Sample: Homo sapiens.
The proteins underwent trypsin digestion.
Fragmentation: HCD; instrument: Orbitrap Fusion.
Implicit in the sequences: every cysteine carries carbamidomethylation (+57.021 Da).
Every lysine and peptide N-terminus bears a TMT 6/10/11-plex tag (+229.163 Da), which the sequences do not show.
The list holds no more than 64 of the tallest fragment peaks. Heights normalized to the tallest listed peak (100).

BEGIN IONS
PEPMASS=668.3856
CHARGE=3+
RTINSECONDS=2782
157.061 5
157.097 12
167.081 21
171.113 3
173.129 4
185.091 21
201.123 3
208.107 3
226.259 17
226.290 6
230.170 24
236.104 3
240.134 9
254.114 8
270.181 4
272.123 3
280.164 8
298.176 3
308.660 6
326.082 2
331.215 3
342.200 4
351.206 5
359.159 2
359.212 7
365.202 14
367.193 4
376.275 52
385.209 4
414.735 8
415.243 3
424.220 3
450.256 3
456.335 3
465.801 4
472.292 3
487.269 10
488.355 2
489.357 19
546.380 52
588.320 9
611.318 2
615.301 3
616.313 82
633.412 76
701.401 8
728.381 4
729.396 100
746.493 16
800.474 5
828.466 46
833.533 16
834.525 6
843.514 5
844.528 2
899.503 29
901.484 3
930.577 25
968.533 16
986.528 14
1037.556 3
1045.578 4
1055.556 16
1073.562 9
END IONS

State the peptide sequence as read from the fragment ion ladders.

With a charge of 3+, the precursor at m/z 668.3856 amounts to 2002.135 Da as a neutral molecule.

y series, read from the C-terminus, starting from water plus a proton (19.018):
y1 376.275: +357.257 = K(+229.16)
y2 489.357: +113.082 = L/I
y3 546.380: +57.023 = G
y4 633.412: +87.032 = S
y5 746.493: +113.081 = L/I
y6 833.533: +87.040 = S
y7 930.577: +97.044 = P
From the last y ion up to MH+: 1072.57 = a gap (residues unknown)

Stepping through the b ions from the N-terminus, beginning from a proton (1.007):
b1 359.212: +358.205 = E with the terminal +229.16
b2 487.269: +128.057 = Q
b3 616.313: +129.044 = E
b4 729.396: +113.083 = L/I
b5 828.466: +99.070 = V
b6 899.503: +71.037 = A
b7 986.528: +87.025 = S
b8 1073.562: +87.034 = S

Matched to EQEIVASSPSLSGLK, 2002.135 Da calc. The mass differences alone cannot distinguish L from I.

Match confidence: very strong
Marked peaks:
376.275,y1 +K
489.357,y2 +L
546.380,y3 +G
633.412,y4 +S
746.493,y5 +L
833.533,y6 +S
930.577,y7 +P
465.801,y7^2
359.212,b1 +E
487.269,b2 +Q
616.313,b3 +E
729.396,b4 +I
828.466,b5 +V
899.503,b6 +A
986.528,b7 +S
1073.562,b8 +S
968.533,b7-H2O
1055.556,b8-H2O
331.215,a1
588.320,a3
701.401,a4
800.474,a5
157.097,internal SP-CO
167.081,internal SP-H2O
171.113,internal VA
173.129,internal SL-CO
185.091,internal SP
201.123,internal SL
254.114,internal SSP-H2O
272.123,internal SSP
280.164,internal PSL-H2O
298.176,internal PSL
342.200,internal EIV
385.209,internal SPSL
230.170,whole tag